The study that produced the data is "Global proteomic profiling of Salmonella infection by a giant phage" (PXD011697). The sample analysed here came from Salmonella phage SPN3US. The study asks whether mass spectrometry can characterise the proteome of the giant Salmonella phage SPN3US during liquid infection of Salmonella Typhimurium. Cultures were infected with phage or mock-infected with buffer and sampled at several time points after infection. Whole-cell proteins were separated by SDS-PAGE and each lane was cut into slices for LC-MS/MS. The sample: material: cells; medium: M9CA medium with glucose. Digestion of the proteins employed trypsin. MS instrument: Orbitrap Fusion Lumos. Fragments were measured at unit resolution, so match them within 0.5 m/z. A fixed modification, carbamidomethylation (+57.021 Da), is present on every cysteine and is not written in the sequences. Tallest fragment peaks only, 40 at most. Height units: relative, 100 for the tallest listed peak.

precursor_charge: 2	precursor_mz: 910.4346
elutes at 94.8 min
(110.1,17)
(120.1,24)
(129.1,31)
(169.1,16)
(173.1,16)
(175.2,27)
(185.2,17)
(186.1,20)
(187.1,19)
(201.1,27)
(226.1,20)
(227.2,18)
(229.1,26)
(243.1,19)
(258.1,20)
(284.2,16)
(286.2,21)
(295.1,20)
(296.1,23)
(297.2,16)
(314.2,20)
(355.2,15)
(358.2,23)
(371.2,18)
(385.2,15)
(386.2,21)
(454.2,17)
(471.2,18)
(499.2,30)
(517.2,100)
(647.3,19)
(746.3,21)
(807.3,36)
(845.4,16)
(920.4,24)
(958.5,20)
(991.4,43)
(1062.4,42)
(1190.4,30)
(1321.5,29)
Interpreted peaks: 175.2 -> y1, 647.3 -> y5, 807.3 -> y6, 920.4 -> y7, 991.4 -> y8, 1062.4 -> y9, 1190.4 -> y10, 1321.5 -> y11, 129.1 -> b2, 186.1 -> b3, 386.2 -> b5, 499.2 -> b6, 229.1 -> a4, 358.2 -> a5, 471.2 -> a6
Match: GAGAELMQAAICWAQSR
Assignment confidence: confident, 99%
Modifications: only the fixed ones
Chemical formula: C76H122N24O24S2
Theoretical neutral mass: 1818.8505 Da
Cleavages seen: 11 of 16